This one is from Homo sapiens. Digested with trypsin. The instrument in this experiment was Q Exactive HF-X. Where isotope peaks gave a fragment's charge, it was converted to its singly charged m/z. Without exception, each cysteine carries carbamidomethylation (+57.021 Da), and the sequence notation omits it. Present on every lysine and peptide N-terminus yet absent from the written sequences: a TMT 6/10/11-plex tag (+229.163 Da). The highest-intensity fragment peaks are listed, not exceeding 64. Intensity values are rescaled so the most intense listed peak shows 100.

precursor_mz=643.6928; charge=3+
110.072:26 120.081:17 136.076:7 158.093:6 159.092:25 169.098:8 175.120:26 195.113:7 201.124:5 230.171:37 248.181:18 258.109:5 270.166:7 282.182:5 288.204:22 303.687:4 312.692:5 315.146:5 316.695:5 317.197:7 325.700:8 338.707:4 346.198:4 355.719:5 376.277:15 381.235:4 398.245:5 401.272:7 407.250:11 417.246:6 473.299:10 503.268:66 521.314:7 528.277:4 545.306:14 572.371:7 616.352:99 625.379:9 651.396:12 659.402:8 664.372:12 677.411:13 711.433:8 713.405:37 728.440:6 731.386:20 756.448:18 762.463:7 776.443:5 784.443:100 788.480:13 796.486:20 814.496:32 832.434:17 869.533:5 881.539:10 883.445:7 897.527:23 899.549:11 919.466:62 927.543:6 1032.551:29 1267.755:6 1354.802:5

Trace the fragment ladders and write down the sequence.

Precursor m/z 643.6928 at 3+ works out to 1928.057 Da neutral mass.

In the y series, reading runs from the C-terminus and begins at water plus a proton (19.018):
y1 175.120: +156.102 = R
y2 288.204: +113.084 = L/I
y3 417.246: +129.042 = E
y4 545.306: +128.060 = Q
y5 731.386: +186.080 = W
y6 832.434: +101.048 = T
y7 919.466: +87.032 = S
y8 1032.551: +113.085 = L/I
From the final y ion to the full peptide (MH+): 896.51 = residues not identified by this step

From the N-terminus, the b series, with one proton (1.007) as its origin:
b? 503.268: +502.261 = a gap that could be C(+57.02) + L/I, or S + W, after taking off the terminal +229.16
b? 616.352: +113.084 = L/I
b? 713.405: +97.053 = P
b? 784.443: +71.038 = A
b? 897.527: +113.084 = L/I

From these steps alone: <502.261>LPALLSTWQELR. L is written for L/I.

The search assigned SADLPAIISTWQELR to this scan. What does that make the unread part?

[TMT6plex]-SAD weighs 502.259, for the gap of 502.261.
Peptide mass: 1928.057 Da (calculated).

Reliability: firm, 99%
Matched peaks: y1 +R (175.120), y2 +L (288.204), y3 +E (417.246), y4 +Q (545.306), y5 +W (731.386), y6 +T (832.434), y7 +S (919.466), y8 +I (1032.551), b3 +SAD (503.268), b4 +L (616.352), b5 +P (713.405), b6 +A (784.443), b7 +I (897.527), y1-NH3 (158.093), y4-NH3 (528.277), a6 (756.448), a7 (869.533), internal PA (169.098), internal IS (201.124), internal QE (258.109), internal LPA (282.182), internal WQ (315.146), imm(W) (159.092), whole tag (230.171)